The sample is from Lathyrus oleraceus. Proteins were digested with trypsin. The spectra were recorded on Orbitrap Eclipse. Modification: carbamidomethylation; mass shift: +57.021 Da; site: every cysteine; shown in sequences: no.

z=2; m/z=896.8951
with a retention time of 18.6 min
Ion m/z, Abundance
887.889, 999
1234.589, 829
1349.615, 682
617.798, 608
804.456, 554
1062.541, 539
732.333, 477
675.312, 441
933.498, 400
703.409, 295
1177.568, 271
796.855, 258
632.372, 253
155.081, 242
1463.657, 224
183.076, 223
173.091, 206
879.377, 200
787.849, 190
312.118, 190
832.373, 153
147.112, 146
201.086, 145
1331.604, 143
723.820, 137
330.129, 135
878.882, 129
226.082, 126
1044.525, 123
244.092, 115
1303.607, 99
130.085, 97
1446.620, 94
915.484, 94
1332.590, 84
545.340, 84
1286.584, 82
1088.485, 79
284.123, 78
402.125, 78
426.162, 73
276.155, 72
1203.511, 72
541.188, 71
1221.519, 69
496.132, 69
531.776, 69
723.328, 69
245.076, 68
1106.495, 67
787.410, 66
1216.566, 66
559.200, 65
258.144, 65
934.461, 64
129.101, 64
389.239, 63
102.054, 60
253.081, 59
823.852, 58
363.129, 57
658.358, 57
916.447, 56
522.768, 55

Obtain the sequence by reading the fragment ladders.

With m/z 896.8951 and charge 2+, the precursor has a neutral mass of 1791.776 Da.

y-ion ladder, read starting at the C-terminus, from H2O plus a proton (19.018):
y1 147.112: +128.094 = K
y2 276.155: +129.043 = E
y3 389.239: +113.084 = L/I
y4 545.340: +156.101 = R
y5 632.372: +87.032 = S
y6 703.409: +71.037 = A
y7 804.456: +101.047 = T
y8 933.498: +129.042 = E
y9 1062.541: +129.043 = E
y10 1177.568: +115.027 = D
y11 1234.589: +57.021 = G
y12 1349.615: +115.026 = possibly D
y13 1463.657: +114.042 = N
Gap between the last y ion and the whole peptide (MH+): 329.13 = an open gap

Here is the b series, read from the N-terminus and starting from a proton (1.007):
b2 201.086: +200.079 = a gap consistent with A + E
b3 330.129: +129.043 = E
b5 559.200: +229.071 = a gap consistent with D + N

So far the sequence reads [gap 200.079]EN[gap 115.026]GDEETASRLEK, with masses in place of the unread parts. L = Leu or Ile.

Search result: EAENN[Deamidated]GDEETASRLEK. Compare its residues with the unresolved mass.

Gap 200.079 -> EA (200.080)
Gap 115.026 -> N[Deamidated] (115.027)
Calculated mass 1791.776 Da; observed 1791.776 Da.

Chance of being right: 99%
Interpreted peaks: 887.889 = precursor-H2O++, 1234.589 = y(11), 1349.615 = y(12), 617.798 = y(11)++, 804.456 = y(7), 1062.541 = y(9), 732.333 = y(13)++, 675.312 = y(12)++, 933.498 = y(8), 703.409 = y(6), 1177.568 = y(10), 796.855 = y(14)++, 632.372 = y(5), 1463.657 = y(13), 183.076 = b(2)-H2O, 173.091 = a(2), 787.849 = y(14)-H2O++, 312.118 = b(3)-H2O, 832.373 = y(15)++, 147.112 = y(1), 201.086 = b(2), 1331.604 = y(12)-H2O, 723.820 = y(13)-NH3++, 330.129 = b(3), 226.082 = internal EN-H2O, 1044.525 = y(9)-H2O, 244.092 = internal EN, 130.085 = y(1)-NH3, 1446.620 = y(13)-NH3, 915.484 = y(8)-H2O, 1332.590 = y(12)-NH3, 545.340 = y(4), 402.125 = internal NN[Deamidated]GD, 426.162 = b(4)-H2O, 276.155 = y(2), 541.188 = b(5)-H2O, 531.776 = y(9)++, 723.328 = y(13)-H2O++, 245.076 = internal DE, 559.200 = b(5), 258.144 = y(2)-H2O, 129.101 = y(1)-H2O, 389.239 = y(3), 102.054 = a(1), 522.768 = y(9)-H2O++